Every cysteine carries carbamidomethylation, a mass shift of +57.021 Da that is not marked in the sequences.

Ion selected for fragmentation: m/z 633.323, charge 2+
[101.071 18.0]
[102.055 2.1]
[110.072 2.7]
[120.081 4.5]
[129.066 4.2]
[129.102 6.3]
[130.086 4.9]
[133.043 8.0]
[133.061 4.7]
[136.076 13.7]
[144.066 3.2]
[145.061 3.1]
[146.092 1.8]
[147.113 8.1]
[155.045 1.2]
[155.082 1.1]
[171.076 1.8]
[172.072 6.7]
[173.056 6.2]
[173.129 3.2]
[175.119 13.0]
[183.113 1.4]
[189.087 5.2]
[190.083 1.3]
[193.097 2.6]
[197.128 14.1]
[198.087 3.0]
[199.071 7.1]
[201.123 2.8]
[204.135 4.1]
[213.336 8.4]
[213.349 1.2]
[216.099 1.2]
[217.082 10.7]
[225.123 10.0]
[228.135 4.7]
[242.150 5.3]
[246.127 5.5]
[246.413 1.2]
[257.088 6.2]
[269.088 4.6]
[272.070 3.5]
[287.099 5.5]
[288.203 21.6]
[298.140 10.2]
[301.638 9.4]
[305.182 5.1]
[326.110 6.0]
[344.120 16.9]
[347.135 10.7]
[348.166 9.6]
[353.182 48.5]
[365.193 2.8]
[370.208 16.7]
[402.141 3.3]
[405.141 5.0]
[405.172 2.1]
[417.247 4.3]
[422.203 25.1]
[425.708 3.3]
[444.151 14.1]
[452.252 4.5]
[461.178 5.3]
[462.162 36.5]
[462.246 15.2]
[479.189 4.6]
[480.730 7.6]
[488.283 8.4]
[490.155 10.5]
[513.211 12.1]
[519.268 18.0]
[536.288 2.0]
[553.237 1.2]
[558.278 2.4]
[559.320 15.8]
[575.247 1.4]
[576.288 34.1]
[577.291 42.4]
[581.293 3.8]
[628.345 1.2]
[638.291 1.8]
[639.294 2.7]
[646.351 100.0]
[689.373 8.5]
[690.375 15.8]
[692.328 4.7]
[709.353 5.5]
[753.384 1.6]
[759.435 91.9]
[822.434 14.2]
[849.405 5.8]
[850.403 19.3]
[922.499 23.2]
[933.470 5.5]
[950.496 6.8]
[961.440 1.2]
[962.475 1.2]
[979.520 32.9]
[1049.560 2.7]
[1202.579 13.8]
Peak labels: 101.071 -> imm. Q | 102.055 -> imm. E | 120.081 -> imm. F | 129.102 -> y_1-H2O | 130.086 -> y_1-NH3 | 147.113 -> y_1 | 189.087 -> a_2 | 199.071 -> b_2-H2O | 204.135 -> y_2 | 217.082 -> b_2 | 298.140 -> b_3-H2O | 305.182 -> y_3 | 452.252 -> y_4 | 581.293 -> y_5 | 692.328 -> y_6-NH3 | 709.353 -> y_6 | 822.434 -> y_7 | 933.470 -> y_8-NH3 | 950.496 -> y_8 | 1049.560 -> y_9
What it could be: {"DTVQIQEFTGK": "probable"}
PTMs: none
Formula: C55H88N14O20
Bonds covered: 9 of 10
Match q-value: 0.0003

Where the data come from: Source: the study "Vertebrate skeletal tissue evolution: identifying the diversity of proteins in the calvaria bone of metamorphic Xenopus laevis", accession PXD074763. The sample was prepared from Xenopus laevis. The sample: material: calvaria bone (frontoparietal); time: stage NF60 (metamorphic tadpole). Proteins were subjected to digestion with trypsin. Acquired on Q Exactive HF-X. Where isotope peaks gave a fragment's charge, it was converted to its singly charged m/z.